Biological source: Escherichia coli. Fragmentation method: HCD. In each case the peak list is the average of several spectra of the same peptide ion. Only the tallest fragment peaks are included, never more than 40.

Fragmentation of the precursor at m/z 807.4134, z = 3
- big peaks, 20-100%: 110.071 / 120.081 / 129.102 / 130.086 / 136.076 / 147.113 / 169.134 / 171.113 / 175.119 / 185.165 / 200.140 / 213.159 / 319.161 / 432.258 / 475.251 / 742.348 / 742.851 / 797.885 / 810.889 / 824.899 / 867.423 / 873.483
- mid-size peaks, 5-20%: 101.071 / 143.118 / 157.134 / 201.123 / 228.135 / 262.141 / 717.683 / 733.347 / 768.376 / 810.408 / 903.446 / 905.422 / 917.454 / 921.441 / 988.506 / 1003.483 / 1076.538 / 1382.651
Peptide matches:
* LGVPVVC(cam)TVIGEGGSGGALAIGVGDK, carrying a potassium ion in place of a proton (+37.956 Da) at an undetermined site, probability 0.90
Protein: Acetyl-coenzyme A carboxylase carboxyl transferase subunit alpha (accA, P0ABD5)
Protein positions: 191-216
Peak identities: y1-H2O = 129.102 | y1-NH3 = 130.086 | a2 = 143.118 | y1 = 147.113 | b2 = 171.113 | y2 = 262.141 | y3 = 319.161 | y5 = 475.251 | y23+++ = 717.683